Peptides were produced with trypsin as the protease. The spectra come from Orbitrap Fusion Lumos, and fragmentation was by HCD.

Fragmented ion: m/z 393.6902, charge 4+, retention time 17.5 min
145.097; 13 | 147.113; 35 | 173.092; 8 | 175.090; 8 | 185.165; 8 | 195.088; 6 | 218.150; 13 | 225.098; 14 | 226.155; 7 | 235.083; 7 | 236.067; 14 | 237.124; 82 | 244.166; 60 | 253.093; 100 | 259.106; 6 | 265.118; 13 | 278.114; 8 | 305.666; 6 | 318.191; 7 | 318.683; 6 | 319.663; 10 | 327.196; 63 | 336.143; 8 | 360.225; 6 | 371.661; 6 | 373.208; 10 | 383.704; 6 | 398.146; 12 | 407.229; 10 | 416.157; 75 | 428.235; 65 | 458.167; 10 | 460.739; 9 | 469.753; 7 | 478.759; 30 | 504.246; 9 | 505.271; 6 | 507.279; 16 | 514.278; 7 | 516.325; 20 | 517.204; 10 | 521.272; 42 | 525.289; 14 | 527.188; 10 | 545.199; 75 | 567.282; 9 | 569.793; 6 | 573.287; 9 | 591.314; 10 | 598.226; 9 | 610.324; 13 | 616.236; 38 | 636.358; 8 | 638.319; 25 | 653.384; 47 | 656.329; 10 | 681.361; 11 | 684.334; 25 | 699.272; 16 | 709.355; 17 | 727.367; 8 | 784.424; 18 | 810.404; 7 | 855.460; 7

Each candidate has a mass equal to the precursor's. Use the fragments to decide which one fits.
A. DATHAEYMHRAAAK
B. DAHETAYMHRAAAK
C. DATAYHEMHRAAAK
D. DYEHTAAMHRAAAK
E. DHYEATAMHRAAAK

E, i.e. DHYEATAMHRAAAK. How many b and y ions does each candidate match? 8 for A, 8 for B, 8 for C, 12 for D and 16 for E.

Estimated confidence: 99%
Assigned peaks: {"y_1": 147.11, "y_2": 218.15, "y_3++": 145.10, "y_4": 360.23, "y_5": 516.33, "y_6": 653.38, "y_6++": 327.20, "y_7": 784.42, "y_8": 855.46, "y_8++": 428.24, "y_9++": 478.76, "y_10++": 514.28, "b_2": 253.09, "b_3": 416.16, "b_4": 545.20, "b_5": 616.24, "y_6-NH3": 636.36, "y_6-NH3++": 318.68, "y_9-H2O++": 469.75, "y_10-H2O++": 505.27, "y_11-H2O++": 569.79, "b_2-H2O": 235.08, "b_3-H2O": 398.15, "b_4-H2O": 527.19, "b_5-H2O": 598.23, "b_6-H2O": 699.27, "a_2": 225.10, "a_4": 517.20, "int AT": 173.09}